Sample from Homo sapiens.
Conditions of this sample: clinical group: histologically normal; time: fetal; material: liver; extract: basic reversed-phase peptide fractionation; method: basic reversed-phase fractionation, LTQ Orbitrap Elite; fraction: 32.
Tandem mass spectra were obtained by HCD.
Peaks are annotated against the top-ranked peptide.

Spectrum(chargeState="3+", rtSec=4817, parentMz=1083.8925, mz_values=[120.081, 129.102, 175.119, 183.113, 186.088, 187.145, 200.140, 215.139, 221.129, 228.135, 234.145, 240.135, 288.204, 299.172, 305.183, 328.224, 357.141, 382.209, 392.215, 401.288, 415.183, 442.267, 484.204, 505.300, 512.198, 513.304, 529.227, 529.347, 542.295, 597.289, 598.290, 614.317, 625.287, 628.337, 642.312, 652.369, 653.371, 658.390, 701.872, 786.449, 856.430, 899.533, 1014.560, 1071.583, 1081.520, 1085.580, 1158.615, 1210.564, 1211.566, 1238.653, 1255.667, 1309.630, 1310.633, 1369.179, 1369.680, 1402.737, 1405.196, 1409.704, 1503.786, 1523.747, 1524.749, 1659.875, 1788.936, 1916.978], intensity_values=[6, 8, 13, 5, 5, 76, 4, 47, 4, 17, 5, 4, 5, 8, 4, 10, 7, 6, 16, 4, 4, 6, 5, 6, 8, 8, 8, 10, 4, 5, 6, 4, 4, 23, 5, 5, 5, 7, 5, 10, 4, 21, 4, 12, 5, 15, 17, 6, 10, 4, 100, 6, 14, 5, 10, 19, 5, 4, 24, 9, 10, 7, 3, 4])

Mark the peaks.
175.119 (y1), 288.204 (y2), 401.288 (y3), 529.347 (y4), 658.390 (y5), 786.449 (y6), 899.533 (y7), 1014.560 (y8), 1071.583 (y9), 1158.615 (y10), 1255.667 (y11), 628.337 (y11^2), 1402.737 (y12), 701.872 (y12^2), 1503.786 (y13), 1659.875 (y15), 1916.978 (y17), 1369.179 (y25^2), 215.139 (b2), 328.224 (b3), 442.267 (b4), 513.304 (b5), 1081.520 (b21-NH3^2), 187.145 (a2), 186.088 (NA internal), 200.140 (LN-CO internal), 228.135 (LN internal), 299.172 (LNA internal), 357.141 (PSGD internal), 120.081 (imm. F), 1369.680 (y25^2+i)

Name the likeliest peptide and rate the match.
TILNAGTNTDGFKEQGVTFPSGDIQEQLIR
Reliability: very high, 99%